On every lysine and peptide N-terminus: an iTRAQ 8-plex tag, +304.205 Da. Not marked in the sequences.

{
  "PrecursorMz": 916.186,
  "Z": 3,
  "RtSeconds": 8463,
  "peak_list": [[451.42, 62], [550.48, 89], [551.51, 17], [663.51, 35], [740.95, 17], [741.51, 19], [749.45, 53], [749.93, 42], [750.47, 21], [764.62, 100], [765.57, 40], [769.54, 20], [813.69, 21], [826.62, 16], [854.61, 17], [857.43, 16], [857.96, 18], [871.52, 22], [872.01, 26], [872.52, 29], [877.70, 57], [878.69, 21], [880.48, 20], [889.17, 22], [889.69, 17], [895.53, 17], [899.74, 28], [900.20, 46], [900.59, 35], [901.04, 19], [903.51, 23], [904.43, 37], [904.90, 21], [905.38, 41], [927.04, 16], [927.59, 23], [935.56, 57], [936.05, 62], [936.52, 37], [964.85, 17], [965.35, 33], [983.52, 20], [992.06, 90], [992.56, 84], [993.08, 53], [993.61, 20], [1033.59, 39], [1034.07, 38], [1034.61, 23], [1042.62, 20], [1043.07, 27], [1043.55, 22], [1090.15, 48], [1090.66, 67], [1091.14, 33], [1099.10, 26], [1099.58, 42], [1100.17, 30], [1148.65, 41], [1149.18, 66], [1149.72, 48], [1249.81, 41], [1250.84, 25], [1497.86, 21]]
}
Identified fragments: {"y1 +K": 451.42, "y2 +V": 550.48, "y3 +L": 663.51, "y4 +T": 764.62, "y5 +I": 877.70, "y8 +PFQ": 1249.81, "b4": 741.51, "b5 +I": 854.61, "b10": 1497.86, "b10++": 749.45, "b12++ +PF": 871.52, "b13++ +Q": 935.56, "b14++ +I": 992.06, "b15++ +T": 1042.62, "b16++ +L": 1099.58, "b17++ +V": 1148.65, "a5": 826.62, "y2 M+1": 551.51, "y4 M+1": 765.57, "y5 M+1": 878.69, "y8 M+1": 1250.84}
Proposed sequence: VISHIWDNNNPFQITLVK 0.99
PTMs: only the fixed ones
Molecular formula: C113[13C]14H200N32[15N]2O33
Monoisotopic mass: 2745.5427 Da
Bonds covered: 9 of 17
Source protein: Phosphatidylinositol 4,5-bisphosphate 3-kinase catalytic subunit beta isoform (Pik3cb, Q8BTI9)
Position in protein: 316-333
Species: Mus musculus
Order taken from the database: V1-H4, W6-N10, P11-F12

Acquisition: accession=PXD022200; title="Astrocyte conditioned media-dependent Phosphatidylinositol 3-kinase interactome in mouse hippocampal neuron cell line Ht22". Source species: Mus musculus. The study asks which proteins bind neuronal PI3K in response to astrocyte-secreted signals. Sample details: strain: Ht22; material: cells; extract: PI3K p85 immunoprecipitate; mixed channels: astrocyte conditioned media x3, cell-free media x3, blocking-peptide negative control. Protein digestion was performed with trypsin. MS/MS on Orbitrap Fusion, fragmentation by CID. Expect fragment mass errors of up to 0.5 m/z.